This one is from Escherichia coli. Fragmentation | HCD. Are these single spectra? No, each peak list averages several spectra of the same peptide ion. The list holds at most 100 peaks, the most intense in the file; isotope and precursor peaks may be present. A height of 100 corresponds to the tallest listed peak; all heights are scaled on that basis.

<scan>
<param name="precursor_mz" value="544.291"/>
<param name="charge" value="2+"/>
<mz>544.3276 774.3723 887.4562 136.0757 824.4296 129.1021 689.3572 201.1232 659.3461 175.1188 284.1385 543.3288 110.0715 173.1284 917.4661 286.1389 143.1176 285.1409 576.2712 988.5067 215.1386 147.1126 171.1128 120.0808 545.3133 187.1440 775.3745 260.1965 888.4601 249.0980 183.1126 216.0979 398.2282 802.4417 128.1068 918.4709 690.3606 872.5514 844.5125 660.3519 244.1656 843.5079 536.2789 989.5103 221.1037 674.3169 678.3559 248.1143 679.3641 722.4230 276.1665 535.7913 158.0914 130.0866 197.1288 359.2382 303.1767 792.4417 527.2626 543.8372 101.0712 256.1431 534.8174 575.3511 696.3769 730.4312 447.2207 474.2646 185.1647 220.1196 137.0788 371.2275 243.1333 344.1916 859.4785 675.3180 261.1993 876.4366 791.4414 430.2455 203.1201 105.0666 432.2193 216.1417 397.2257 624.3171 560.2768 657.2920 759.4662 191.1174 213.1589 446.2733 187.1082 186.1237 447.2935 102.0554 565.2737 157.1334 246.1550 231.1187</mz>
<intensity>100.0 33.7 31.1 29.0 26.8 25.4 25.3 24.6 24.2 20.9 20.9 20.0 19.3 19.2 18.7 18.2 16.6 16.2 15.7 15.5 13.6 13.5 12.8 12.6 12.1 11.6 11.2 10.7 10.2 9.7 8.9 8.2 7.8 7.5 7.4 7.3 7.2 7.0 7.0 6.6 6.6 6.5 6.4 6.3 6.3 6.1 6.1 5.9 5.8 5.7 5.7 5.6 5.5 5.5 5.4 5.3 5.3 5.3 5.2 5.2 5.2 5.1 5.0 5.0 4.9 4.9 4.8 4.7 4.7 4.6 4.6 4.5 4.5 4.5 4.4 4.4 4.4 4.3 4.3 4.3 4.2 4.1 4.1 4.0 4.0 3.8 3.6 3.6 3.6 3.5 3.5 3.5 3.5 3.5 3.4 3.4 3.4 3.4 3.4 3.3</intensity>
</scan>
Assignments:
| m/z | ion |
|---|---|
| 101.0712 | immonium Q |
| 158.0914 | y1-NH3 |
| 173.1284 | a2 |
| 175.1188 | y1 |
| 183.1126 | b2-H2O |
| 201.1232 | b2 |
| 246.1550 | y2 |
| 286.1389 | LDG internal |
| 359.2382 | y3 |
| 474.2646 | y4 |
| 659.3461 | y6 |
| 660.3519 | y6 iso1 |
| 774.3723 | y7 |
| 775.3745 | y7 iso1 |
| 887.4562 | y8 |
| 888.4601 | y8 iso1 |
| 988.5067 | y9 |
| 989.5103 | y9 iso1 |
Leading candidate: VTLDGQDIAR, secure
Formula: C45H78N14O17
Order taken from the database: G5-Q6